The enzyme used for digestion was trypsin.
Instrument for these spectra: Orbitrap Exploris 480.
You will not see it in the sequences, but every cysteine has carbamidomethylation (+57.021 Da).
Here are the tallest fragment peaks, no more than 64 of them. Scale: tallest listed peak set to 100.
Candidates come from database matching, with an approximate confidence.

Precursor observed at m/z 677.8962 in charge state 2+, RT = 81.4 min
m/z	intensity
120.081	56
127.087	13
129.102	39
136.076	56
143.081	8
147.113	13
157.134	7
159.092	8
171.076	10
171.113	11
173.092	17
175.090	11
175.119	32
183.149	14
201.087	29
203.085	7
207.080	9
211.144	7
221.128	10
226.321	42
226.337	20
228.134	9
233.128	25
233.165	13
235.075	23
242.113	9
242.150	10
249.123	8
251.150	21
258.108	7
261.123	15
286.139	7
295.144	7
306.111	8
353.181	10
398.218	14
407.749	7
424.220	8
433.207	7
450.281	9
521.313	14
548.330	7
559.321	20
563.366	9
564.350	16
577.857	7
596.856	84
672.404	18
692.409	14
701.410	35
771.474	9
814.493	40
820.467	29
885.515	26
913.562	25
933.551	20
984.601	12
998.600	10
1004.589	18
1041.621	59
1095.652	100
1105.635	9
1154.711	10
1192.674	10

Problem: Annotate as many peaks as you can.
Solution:
* 175.119 = y1
* 564.350 = y4
* 701.410 = y5
* 814.493 = y6
* 407.749 = y6^2
* 913.562 = y7
* 984.601 = y8
* 1041.621 = y9
* 521.313 = y9^2
* 1154.711 = y10
* 577.857 = y10^2
* 201.087 = b2
* 353.181 = b4-18
* 424.220 = b5-18
* 173.092 = a2
* 228.134 = internal-GAV
* 242.150 = internal-AIG
* 136.076 = Y immonium

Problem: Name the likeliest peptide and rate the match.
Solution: EAIGAVIHYLLR (0.99)

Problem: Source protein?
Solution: Neurochondrin (Ncdn, O35095), residues 370 to 381.